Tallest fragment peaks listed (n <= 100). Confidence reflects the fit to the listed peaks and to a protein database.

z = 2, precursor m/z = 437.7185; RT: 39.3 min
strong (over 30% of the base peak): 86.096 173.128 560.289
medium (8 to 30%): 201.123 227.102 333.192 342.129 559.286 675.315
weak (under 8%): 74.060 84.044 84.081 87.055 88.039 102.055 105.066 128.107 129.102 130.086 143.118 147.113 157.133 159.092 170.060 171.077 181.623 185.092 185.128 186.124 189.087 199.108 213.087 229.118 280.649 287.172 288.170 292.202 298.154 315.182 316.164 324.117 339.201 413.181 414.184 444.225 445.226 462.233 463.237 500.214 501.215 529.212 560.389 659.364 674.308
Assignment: SIDPEWK 99%
Modifications: none; Explained intensity: 73%; Cleavages seen: 5 of 6; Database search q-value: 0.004; Precursor neutral mass: 873.422 Da
Peak labels:
147.113: y1
333.192: y2
462.233: y3
559.286: y4
674.308: y5
201.123: b2
129.102: y1-18
130.086: y1-17
315.182: y2-18
316.164: y2-17
444.225: y3-18
173.128: a2
185.092: internal DP-28
199.108: internal PE-28
213.087: internal DP
227.102: internal PE
229.118: internal ID
324.117: internal DPE-18
342.129: internal DPE
413.181: internal PEW
84.044: imm E-18
84.081: imm K-17
86.096: imm L/I
88.039: imm D
102.055: imm E
159.092: imm W

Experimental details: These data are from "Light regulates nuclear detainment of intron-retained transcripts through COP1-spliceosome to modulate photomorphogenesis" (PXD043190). The sample under study is from Arabidopsis thaliana. Sample conditions: genotype: DCS2 overexpression (YFP tag); treatment: immunoprecipitation bait DCS2 (YFP tag). The proteins had been digested by trypsin. The spectra come from Orbitrap Fusion, and fragmentation was by HCD.